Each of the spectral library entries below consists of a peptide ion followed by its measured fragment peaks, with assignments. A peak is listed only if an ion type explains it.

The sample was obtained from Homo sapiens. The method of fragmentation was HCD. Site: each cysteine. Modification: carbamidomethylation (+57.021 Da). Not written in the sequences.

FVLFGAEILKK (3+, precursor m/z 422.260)
[147.113,12] (y1)
[177.102,5] (int FG-CO)
[185.165,12] (int VL-CO)
[199.180,4] (int IL-CO)
[205.097,8] (int FG)
[213.159,7] (int VL)
[215.139,3] (int EI-CO)
[219.149,89] (a2)
[227.175,3] (int IL)
[233.164,51] (int LF-CO)
[242.186,11] (int LK)
[243.134,3] (int EI)
[247.144,26] (b2)
[257.197,4] (y2-H2O)
[258.108,12] (int GAE)
[261.159,12] (int LF)
[275.207,18] (y2)
[276.135,4] (int FGA)
[306.707,3] (y5-H2O 2+)
[314.170,2] (int AEI)
[318.181,6] (int LFG)
[360.228,3] (b3)
[371.192,21] (int GAEI)
[379.742,9] (y7 2+)
[388.291,17] (y3)
[405.176,7] (int FGAE)
[453.276,28] (y8 2+)
[501.376,13] (y4)
[509.818,11] (y9 2+)
[612.406,3] (y5-H2O)
[630.417,13] (y5)
[701.456,12] (y6)
[740.467,5] (y7-H2O)
[758.476,100] (y7)
[905.544,51] (y8)
Estimated confidence: confident, 99%

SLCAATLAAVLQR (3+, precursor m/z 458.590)
[143.081,3] (int AA)
[143.118,12] (int AV-CO)
[158.092,2] (y1-NH3)
[171.113,5] (int AV)
[173.128,43] (a2)
[175.119,27] (y1)
[185.164,8] (int VL-CO)
[187.144,13] (int TL-CO)
[201.123,12] (b2)
[204.080,8] (int CA-CO)
[208.634,3] (y3 2+)
[213.160,6] (int VL)
[215.139,5] (int TL)
[232.074,10] (int CA)
[242.149,13] (int LQ)
[258.168,5] (y4 2+)
[286.149,11] (y2-NH3)
[303.112,15] (int CAA)
[303.177,26] (y2)
[361.154,7] (b3)
[399.235,8] (y3-NH3)
[404.160,6] (int CAAT)
[414.177,5] (b4-H2O)
[416.261,92] (y3)
[432.190,5] (b4)
[485.217,8] (b5-H2O)
[503.227,7] (b5)
[515.330,67] (y4)
[586.266,22] (b6-H2O)
[586.366,100] (y5)
[604.276,14] (b6)
[657.403,78] (y6)
[699.348,18] (b7-H2O)
[717.359,6] (b7)
[770.381,6] (b8-H2O)
[788.389,3] (b8)
[841.421,4] (b9-H2O)
[871.531,9] (y8)
[942.572,7] (y9)
Estimated confidence: confident, 99%

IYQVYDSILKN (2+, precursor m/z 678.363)
[101.070,27] (immonium Q)
[133.060,10] (y1)
[136.075,94] (immonium Y)
[183.112,7] (int SI-H2O)
[200.138,17] (int QV-CO)
[201.123,5] (int SI)
[228.133,7] (int QV)
[242.186,22] (int LK)
[244.128,4] (y2-NH3)
[249.158,100] (a2)
[261.154,45] (y2)
[277.154,41] (b2)
[292.128,41] (int YQ)
[298.138,6] (int DSI-H2O)
[316.150,8] (int DSI)
[366.128,5] (int YDS)
[374.239,24] (y3)
[391.195,14] (int YQV)
[405.211,63] (b3)
[429.232,4] (int DSIL)
[479.214,8] (int YDSI)
[487.326,5] (y4)
[504.275,9] (b4)
[531.284,23] (y9-H2O 2+)
[574.351,21] (y5)
[613.310,4] (y10-NH3 2+)
[689.380,21] (y6)
[835.424,5] (y7-NH3)
[852.441,80] (y7)
[869.391,5] (b7)
[951.510,71] (y8)
[982.473,5] (b8)
[1061.553,9] (y9-H2O)
[1062.540,31] (y9-NH3)
[1079.565,65] (y9)
[1225.604,4] (y10-NH3)
[1242.632,27] (y10)
Estimated confidence: confident, 99%

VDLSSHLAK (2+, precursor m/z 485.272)
[110.072,35] (immonium H)
[129.102,100] (y1-H2O)
[130.087,27] (y1-NH3)
[147.113,38] (y1)
[187.108,56] (a2)
[201.124,39] (y2-NH3)
[215.103,53] (b2)
[218.151,12] (y2)
[225.099,9] (int SH)
[229.121,9] (int DL)
[251.150,25] (int HL)
[312.130,26] (int SSH)
[331.233,13] (y3)
[338.182,10] (int SHL)
[369.225,34] (y7-H2O 2+)
[378.227,9] (y7 2+)
[425.215,32] (int LSSH)
[468.299,11] (y4)
[538.302,13] (y5-NH3)
[555.321,27] (y5)
[642.358,80] (y6)
[755.443,41] (y7)
[870.466,53] (y8)
Estimated confidence: confident, 99%

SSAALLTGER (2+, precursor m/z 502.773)
[115.086,3] (int AA-CO)
[143.082,3] (int AA)
[147.076,14] (a2)
[157.061,19] (b2-H2O)
[159.076,4] (int SA)
[175.071,14] (b2)
[175.119,15] (y1)
[185.128,4] (int AL)
[199.180,8] (int LL-CO)
[227.175,3] (int LL)
[228.098,48] (b3-H2O)
[230.113,5] (int SAA)
[246.108,30] (b3)
[256.165,6] (int AAL)
[289.151,7] (a4)
[299.133,10] (b4-H2O)
[317.145,28] (b4)
[335.696,3] (y6-H2O 2+)
[344.157,3] (y3-NH3)
[361.183,23] (y3)
[412.217,8] (b5-H2O)
[430.229,11] (b5)
[444.220,3] (y4-H2O)
[445.201,4] (y4-NH3)
[462.230,65] (y4)
[493.768,3] (parent-H2O 2+)
[557.304,6] (y5-H2O)
[558.291,4] (y5-NH3)
[575.315,100] (y5)
[670.385,3] (y6-H2O)
[688.398,75] (y6)
[759.434,51] (y7)
[830.473,36] (y8)
[917.502,3] (y9)
Estimated confidence: confident, 99%